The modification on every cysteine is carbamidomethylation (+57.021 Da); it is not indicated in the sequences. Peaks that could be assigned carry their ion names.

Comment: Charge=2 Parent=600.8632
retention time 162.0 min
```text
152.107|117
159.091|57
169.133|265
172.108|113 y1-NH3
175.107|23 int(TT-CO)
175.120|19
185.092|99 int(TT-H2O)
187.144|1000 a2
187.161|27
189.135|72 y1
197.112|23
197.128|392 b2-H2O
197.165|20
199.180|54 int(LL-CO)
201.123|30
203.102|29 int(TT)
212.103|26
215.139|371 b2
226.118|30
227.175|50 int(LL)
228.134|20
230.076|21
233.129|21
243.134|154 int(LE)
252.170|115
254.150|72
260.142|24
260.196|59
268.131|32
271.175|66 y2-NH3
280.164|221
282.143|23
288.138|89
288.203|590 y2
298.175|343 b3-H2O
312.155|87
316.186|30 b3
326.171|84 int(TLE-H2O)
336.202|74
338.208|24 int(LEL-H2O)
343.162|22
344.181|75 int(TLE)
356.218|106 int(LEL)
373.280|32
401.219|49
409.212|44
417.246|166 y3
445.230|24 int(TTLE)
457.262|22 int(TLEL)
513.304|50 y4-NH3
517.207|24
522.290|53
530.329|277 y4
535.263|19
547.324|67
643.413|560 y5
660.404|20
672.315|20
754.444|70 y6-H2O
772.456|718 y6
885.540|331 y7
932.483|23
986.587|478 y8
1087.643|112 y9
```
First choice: LTTLELLEVR[Methyl]
ID confidence: 90%
Modifications: methylation on R10; Chemical formula: C54H97N13O17; Precursor mass error: -0.6 ppm; Explained intensity: 78%; Measured neutral mass: 1199.712 Da; Order not fixed by the main ion series: none

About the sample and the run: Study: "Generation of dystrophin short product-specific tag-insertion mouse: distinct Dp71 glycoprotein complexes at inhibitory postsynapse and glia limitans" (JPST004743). The sample comes from Mus musculus. The peptides come from proteins digested with trypsin. Peptides were fragmented with HCD and the spectra were recorded on Q Exactive.